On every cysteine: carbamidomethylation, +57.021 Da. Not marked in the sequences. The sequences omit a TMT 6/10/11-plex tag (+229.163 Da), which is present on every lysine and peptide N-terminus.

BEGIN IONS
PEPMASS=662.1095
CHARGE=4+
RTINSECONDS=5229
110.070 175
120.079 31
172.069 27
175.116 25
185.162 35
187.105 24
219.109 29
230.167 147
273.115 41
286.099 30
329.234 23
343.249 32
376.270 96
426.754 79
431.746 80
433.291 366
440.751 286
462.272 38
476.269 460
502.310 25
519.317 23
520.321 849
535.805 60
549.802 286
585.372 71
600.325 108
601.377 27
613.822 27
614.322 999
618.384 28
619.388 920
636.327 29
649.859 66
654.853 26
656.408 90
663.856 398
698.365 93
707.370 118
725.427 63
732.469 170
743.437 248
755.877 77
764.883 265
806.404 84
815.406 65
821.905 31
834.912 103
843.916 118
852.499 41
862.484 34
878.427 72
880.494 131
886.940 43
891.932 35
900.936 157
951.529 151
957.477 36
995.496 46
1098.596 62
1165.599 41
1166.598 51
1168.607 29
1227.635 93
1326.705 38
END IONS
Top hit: LLEASHAFEVSDTGNLIVSGK, firm, 99%
Modifications: only the fixed ones
Chemical formula: C112[13C]8H195N27[15N]2O37
Calculated monoisotopic mass: 2644.4478 Da
From protein: Fatty acid synthase (Fasn, P19096)
Protein positions: 937-957
Species: Mus musculus
Observed mass: 2644.409 Da
Order not shown by the fragments: L2-E3
Fragment annotation: 110.07 = Imm-H | 120.08 = Imm-F | 172.07 = internal-GN | 187.11 = internal-VS | 219.11 = internal-AF | 230.17 = whole tag | 273.12 = internal-TGN | 343.25 = b1 | 376.27 = y1 | 431.75 = b6-18^2 | 433.29 = y2 | 440.75 = b6^2 | 476.27 = b7^2 | 502.31 = y3-18 | 520.32 = y3 | 549.80 = b8^2 | 585.37 = b3 | 601.38 = y4-18 | 614.32 = b9^2 | 619.39 = y4 | 654.85 = b10-18^2 | 656.41 = b4 | 663.86 = b10^2 | 698.37 = b11-18^2 | 707.37 = b11^2 | 725.43 = b5-18 | 732.47 = y5 | 743.44 = b5 | 755.88 = b12-18^2 | 764.88 = b12^2 | 806.40 = b13-18^2 | 815.41 = b13^2 | 834.91 = b14-18^2 | 843.92 = b14^2 | 852.50 = a6 | 862.48 = b6-18 | 880.49 = b6 | 891.93 = b15-18^2 | 900.94 = b15^2 | 951.53 = b7 | 957.48 = b16^2 | 1098.60 = b8 | 1227.64 = b9 | 1326.71 = b10

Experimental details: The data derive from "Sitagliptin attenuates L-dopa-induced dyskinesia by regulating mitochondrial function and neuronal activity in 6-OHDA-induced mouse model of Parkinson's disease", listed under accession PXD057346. The material is from Mus musculus. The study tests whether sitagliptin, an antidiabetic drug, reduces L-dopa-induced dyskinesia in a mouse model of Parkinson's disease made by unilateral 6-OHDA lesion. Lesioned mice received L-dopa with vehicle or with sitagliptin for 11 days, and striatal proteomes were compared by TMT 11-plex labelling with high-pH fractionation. Proteins were subjected to digestion with trypsin. Precursors were fragmented using HCD; instrument: Orbitrap Exploris 240.